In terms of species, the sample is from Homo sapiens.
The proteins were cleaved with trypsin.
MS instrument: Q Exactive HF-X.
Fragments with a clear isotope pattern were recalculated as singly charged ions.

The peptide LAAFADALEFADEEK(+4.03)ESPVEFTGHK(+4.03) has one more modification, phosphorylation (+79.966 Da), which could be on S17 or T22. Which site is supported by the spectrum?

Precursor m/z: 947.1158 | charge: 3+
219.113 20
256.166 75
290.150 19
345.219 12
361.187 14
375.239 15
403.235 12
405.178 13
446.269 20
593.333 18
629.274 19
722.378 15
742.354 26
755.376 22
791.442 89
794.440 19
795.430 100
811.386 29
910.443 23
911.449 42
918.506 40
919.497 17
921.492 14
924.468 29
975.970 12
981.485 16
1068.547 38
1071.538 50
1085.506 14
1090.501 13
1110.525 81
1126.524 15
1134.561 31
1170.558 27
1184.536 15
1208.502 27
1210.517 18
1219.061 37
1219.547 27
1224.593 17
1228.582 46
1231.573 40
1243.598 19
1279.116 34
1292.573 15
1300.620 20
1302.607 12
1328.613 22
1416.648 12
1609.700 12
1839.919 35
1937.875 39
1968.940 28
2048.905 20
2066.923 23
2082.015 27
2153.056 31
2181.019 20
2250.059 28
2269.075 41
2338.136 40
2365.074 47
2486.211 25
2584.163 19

Site = S17; peptide = LAAFADALEFADEEK(+4.03)ES(+79.97)PVEFTGHK(+4.03). ion(s): y4 at 446.269, y5 at 593.333 and y8 at 918.506 | fits: S17 | does not fit: T22.

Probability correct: 99%
Fragment assignments:
* 256.17 = b3
* 290.15 = int(AAF)
* 345.22 = y3
* 361.19 = int(AAFA)
* 375.24 = a4
* 403.24 = b4
* 405.18 = int(AFAD)
* 446.27 = y4
* 593.33 = y5
* 722.38 = y6
* 918.51 = y8
* 1085.51 = y9
* 1090.50 = y18++
* 1134.56 = y20-H3PO4++
* 1219.06 = y21++
* 1243.60 = y22-H3PO4++
* 1279.12 = y23-H3PO4++
* 1292.57 = y22++
* 1839.92 = y16-H3PO4
* 1937.88 = y16
* 1968.94 = y17-H3PO4
* 2048.91 = y17-H2O
* 2066.92 = y17
* 2082.02 = y18-H3PO4
* 2153.06 = y19-H3PO4
* 2486.21 = y22-H3PO4
* 2584.16 = y22